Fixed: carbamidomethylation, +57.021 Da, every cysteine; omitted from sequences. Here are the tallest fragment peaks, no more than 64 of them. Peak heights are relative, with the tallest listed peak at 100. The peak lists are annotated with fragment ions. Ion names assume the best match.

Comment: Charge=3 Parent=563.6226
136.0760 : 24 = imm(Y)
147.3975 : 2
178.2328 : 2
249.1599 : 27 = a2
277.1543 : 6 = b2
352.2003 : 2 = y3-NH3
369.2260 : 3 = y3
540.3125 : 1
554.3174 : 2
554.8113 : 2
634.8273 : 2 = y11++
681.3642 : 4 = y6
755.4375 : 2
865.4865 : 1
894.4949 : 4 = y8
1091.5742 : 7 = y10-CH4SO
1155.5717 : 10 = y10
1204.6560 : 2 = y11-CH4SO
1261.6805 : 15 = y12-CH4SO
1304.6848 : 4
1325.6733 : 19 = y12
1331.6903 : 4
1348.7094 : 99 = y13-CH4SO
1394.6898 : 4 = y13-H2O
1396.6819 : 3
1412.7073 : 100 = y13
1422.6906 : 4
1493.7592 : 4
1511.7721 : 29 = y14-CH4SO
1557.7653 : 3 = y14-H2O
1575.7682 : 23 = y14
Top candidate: LYSGLNM(ox)GRPNTPPR
ID confidence: very high
Not ruled out: none close
Chemical formula: C72H117N23O22S; Precursor mass error: -0.3 ppm; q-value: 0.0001; Observed mass: 1687.846 Da; Residues whose order the peaks leave open: N6-M7, G8-R9, P10-T12, P13-R15

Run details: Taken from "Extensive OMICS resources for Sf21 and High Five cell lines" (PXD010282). The study's record names Spodoptera frugiperda and Trichoplusia ni. Sample conditions: strain: High Five; material: cells; extract: tryptic peptides, high pH reversed-phase prefractionated; method: MaxQuant Andromeda peak list, HCD FTMS. Proteolysis: trypsin. Where isotope peaks gave a fragment's charge, it was converted to its singly charged m/z.